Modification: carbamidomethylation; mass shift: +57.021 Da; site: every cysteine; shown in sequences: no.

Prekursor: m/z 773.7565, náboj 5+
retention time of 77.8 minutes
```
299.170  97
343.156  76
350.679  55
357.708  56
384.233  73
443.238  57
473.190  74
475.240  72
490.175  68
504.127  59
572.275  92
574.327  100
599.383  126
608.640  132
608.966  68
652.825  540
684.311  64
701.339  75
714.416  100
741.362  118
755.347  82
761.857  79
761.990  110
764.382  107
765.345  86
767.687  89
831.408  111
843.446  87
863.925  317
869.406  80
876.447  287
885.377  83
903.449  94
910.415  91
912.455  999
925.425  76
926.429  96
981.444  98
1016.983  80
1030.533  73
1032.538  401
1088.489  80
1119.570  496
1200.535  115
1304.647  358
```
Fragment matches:
599.383  y6
714.416  y7 +N[Deamidated]
357.708  y7(2+)
843.446  y8 +E
863.925  y17(2+)
912.455  y18(2+) +P
608.640  y18(3+)
473.190  b4
885.377  b15(2+)
903.449  y18-18(2+)
Putative peptide: DLDENEVERPEEENASANPPSGIEEEAAEN[Deamidated]GVAKPK 60%
Precursor neutral mass: 3863.746 Da

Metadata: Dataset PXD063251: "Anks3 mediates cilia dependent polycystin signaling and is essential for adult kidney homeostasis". This one is from Mus musculus. The sample: strain: Pkd1 flox/flox; Pax8rtTA; TetOCre; material: primary kidney cell culture; extract: anti-Anks3 immunoprecipitate, 75 kDa gel band. Proteins were cut into peptides with trypsin. Spectrometer: Q Exactive Plus.